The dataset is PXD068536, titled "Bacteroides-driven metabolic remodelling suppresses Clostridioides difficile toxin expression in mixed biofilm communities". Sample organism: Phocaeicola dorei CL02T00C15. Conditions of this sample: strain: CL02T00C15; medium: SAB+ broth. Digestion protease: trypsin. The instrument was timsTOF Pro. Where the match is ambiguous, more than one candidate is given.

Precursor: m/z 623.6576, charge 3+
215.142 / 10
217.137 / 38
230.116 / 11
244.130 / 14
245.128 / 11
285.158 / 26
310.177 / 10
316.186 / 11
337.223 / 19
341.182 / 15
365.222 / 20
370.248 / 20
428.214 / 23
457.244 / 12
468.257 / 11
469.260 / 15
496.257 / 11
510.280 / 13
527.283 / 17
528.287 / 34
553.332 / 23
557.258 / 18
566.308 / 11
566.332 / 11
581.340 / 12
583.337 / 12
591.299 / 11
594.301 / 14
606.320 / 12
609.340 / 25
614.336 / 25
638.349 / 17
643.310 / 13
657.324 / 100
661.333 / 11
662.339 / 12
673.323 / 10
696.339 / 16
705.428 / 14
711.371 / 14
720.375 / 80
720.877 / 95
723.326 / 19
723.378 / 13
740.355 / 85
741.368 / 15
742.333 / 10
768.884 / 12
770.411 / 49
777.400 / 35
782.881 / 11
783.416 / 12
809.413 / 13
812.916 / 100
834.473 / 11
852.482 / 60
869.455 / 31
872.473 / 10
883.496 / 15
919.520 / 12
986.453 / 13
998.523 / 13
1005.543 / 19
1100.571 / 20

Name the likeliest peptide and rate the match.
MLANPDKTDLIEAFYK
Probability correct: 0.99
Also possible: none found

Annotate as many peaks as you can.
310.177 (y2), 457.244 (y3), 528.287 (y4), 657.324 (y5), 770.411 (y6), 883.496 (y7), 998.523 (y8), 614.336 (y10^2), 720.375 (y12^2), 777.400 (y13^2), 812.916 (y14^2), 869.455 (y15^2), 245.128 (b2), 986.453 (b9), 711.371 (y12-H2O^2), 768.884 (y13-NH3^2), 662.339 (b12-H2O^2), 217.137 (a2), 244.130 (int. DK), 341.182 (int. PDK), 557.258 (int. PDKTD), 720.877 (y12^2 iso1)

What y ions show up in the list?
y2, y3, y4, y5, y6, y7, y8, y10, y12, y13, y14 and y15.